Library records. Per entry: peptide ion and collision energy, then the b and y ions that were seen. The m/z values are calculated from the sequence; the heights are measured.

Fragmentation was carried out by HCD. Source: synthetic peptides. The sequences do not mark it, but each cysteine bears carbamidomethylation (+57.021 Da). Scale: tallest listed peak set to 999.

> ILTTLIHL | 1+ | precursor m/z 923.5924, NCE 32
227.175 140 b2
269.161 999 y2
382.245 260 y3
429.271 370 b4
542.355 400 b5
596.377 70 y5
655.439 100 b6
792.498 250 b7

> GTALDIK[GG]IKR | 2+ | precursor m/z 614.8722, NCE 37
159.076 100 b2
175.119 300 y1
230.114 70 b3
303.214 150 y2
343.198 20 b4
386.264 110 y5(2+)
416.298 190 y3
443.777 90 y6(2+)
458.225 40 b5
500.319 150 y7(2+)
535.838 100 y8(2+)
571.309 10 b6
586.362 40 y9(2+)
658.436 450 y4
771.520 500 y5
886.547 999 y6
999.631 350 y7
1070.668 230 y8

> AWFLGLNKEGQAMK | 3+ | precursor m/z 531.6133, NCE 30
147.113 390 y1
258.124 929 b2
278.153 120 y2
349.190 80 y3
396.208 30 y7(2+)
405.192 130 b3
453.229 100 y8(2+)
477.249 40 y4
509.771 90 y9(2+)
518.276 30 b4
530.285 50 b9(2+)
534.270 260 y5
538.282 539 y10(2+)
594.824 480 y11(2+)
663.313 210 y6
668.358 999 y12(2+)
688.382 80 b6
761.398 90 y13(2+)
791.408 120 y7
905.451 220 y8
1018.535 50 y9
1059.562 60 b9
1075.556 220 y10
1188.641 30 y11

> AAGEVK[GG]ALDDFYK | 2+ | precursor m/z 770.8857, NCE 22
143.081 50 b2
147.113 210 y1
200.103 50 b3
310.176 190 y2
329.146 350 b4
428.214 320 b5
457.245 190 y3
557.282 30 y8(2+)
572.271 260 y4
606.817 280 y9(2+)
670.352 529 b6
671.338 230 y10(2+)
687.298 390 y5
699.849 999 y11(2+)
735.367 160 y12(2+)
741.389 220 b7
800.383 360 y6
854.473 210 b8
871.420 989 y7
969.500 150 b9
1084.527 100 b10
1113.557 949 y8
1212.626 320 y9
1231.595 110 b11
1394.659 170 b12
1398.690 90 y11

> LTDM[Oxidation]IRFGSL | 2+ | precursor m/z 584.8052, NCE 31
132.102 190 y1
215.139 571 b2
330.166 95 b3
420.226 32 y7(2+)
423.224 127 y4
447.231 48 b7(2+)
477.201 143 b4
477.739 63 y8(2+)
519.258 127 b9(2+)
528.263 206 y9(2+)
579.325 602 y5
692.409 365 y6
746.387 159 b6
839.444 301 y7
893.455 761 b7
950.476 111 b8
954.471 999 y8
1037.508 95 b9
1055.519 507 y9

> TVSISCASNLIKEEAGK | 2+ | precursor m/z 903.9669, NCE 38
147.113 120 y1
201.123 999 b2
204.134 260 y2
275.171 260 y3
288.155 749 b3
404.214 200 y4
488.271 20 b5
533.257 330 y5
580.320 10 y11(2+)
660.335 80 y12(2+)
661.352 659 y6
703.851 110 y13(2+)
774.436 330 y7
803.909 60 y15(2+)
887.520 130 y8
1001.563 130 y9
1033.498 50 b10
1088.595 250 y10
1159.632 170 y11
1319.662 160 y12
1406.694 300 y13
1519.778 30 y14
1606.811 50 y15

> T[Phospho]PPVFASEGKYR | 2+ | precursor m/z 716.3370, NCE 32
175.119 60 y1
338.182 30 y2
479.243 20 y8(2+)
523.299 90 y4
577.304 250 y10(2+)
625.830 999 y11(2+)
652.341 40 y5
739.373 160 y6
810.410 230 y7
957.479 460 y8
1056.547 629 y9
1153.600 879 y10
1250.653 30 y11

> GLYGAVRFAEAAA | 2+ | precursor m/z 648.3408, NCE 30
161.092 599 y2
171.113 330 b2
232.129 140 y3
334.176 130 b3
391.198 130 b4
462.235 140 b5
468.259 70 b9(2+)
532.780 190 b10(2+)
561.303 60 b6
568.298 140 b11(2+)
717.404 200 b7
735.378 240 y7
834.447 280 y8
864.473 80 b8
905.484 200 y9
935.510 310 b9
962.505 999 y10
1064.552 839 b10
1125.569 450 y11
1135.589 789 b11
1206.627 70 b12

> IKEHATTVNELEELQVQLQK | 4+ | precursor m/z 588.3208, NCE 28
147.113 210 y1
275.171 110 y2
372.224 40 y6(2+)
388.255 190 y3
428.766 100 y7(2+)
440.748 30 b8(2+)
455.905 30 b12(3+)
497.769 180 b9(2+)
516.314 290 y4
562.291 929 b10(2+)
579.325 110 b5
615.382 649 y5
618.833 539 b11(2+)
683.354 549 b12(2+)
743.441 559 y6
747.875 999 b13(2+)
781.420 50 b7
804.417 230 b14(2+)
856.525 220 y7
868.447 230 b15(2+)
880.489 50 b8
982.010 40 b17(2+)
985.568 180 y8
994.532 40 b9
1114.610 100 y9
1123.574 60 b10

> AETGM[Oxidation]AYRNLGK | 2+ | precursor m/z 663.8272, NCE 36
147.113 300 y1
201.087 999 b2
204.134 649 y2
302.135 110 b3
317.218 120 y3
359.156 40 b4
411.235 50 y7(2+)
431.261 80 y4
484.753 80 y8(2+)
506.192 20 b5
513.263 170 y9(2+)
563.787 310 y10(2+)
577.229 10 b6
587.362 220 y5
628.309 50 y11(2+)
750.426 420 y6
821.463 699 y7
896.393 40 b8
968.498 80 y8
1010.436 140 b9
1025.520 260 y9
1123.520 40 b10
1126.567 160 y10
1180.542 60 b11

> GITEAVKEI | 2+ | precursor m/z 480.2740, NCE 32
132.102 340 y1
171.113 659 b2
261.145 50 y2
272.160 210 b3
389.239 999 y3
395.221 40 y7(2+)
401.203 300 b4
472.240 40 b5
488.308 330 y4
559.345 719 y5
571.309 50 b6
688.388 300 y6
699.404 40 b7
789.435 480 y7
828.446 190 b8

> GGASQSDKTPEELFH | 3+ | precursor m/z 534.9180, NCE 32
115.050 150 b2
156.077 999 y1
186.087 460 b3
273.119 170 b4
303.145 310 y2
386.187 509 y6(2+)
416.229 130 y3
500.759 60 y8(2+)
545.272 150 y4
558.272 60 y9(2+)
601.788 300 y10(2+)
665.817 90 y11(2+)
674.314 170 y5
709.333 230 y12(2+)
731.332 70 b8
744.852 60 y13(2+)
771.367 669 y6
773.363 80 y14(2+)
832.380 140 b9
872.415 170 y7
1115.537 50 y9

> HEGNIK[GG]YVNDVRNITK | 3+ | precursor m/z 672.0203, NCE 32
147.113 869 y1
248.160 589 y2
267.109 999 b2
365.732 350 y6(2+)
397.201 220 b6(2+)
438.173 320 b4
551.257 709 b5
730.457 599 y6
732.402 210 y11(2+)
770.387 180 b12(2+)
793.395 360 b6
827.408 500 b13(2+)
845.484 360 y7
874.476 549 y14(2+)
883.950 360 b14(2+)
934.474 220 b15(2+)
938.997 380 y15(2+)
956.458 270 b7
959.527 769 y8
1058.595 799 y9
1221.659 639 y10

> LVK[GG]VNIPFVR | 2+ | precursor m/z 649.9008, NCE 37
175.119 170 y1
213.160 70 b2
274.187 30 y2
421.256 30 y3
455.298 210 b3
518.309 789 y4
543.825 30 y8(2+)
554.366 20 b4
593.359 10 y9(2+)
631.393 170 y5
668.409 20 b5
745.436 889 y6
781.493 10 b6
844.504 999 y7
1086.642 529 y8
1185.710 30 y9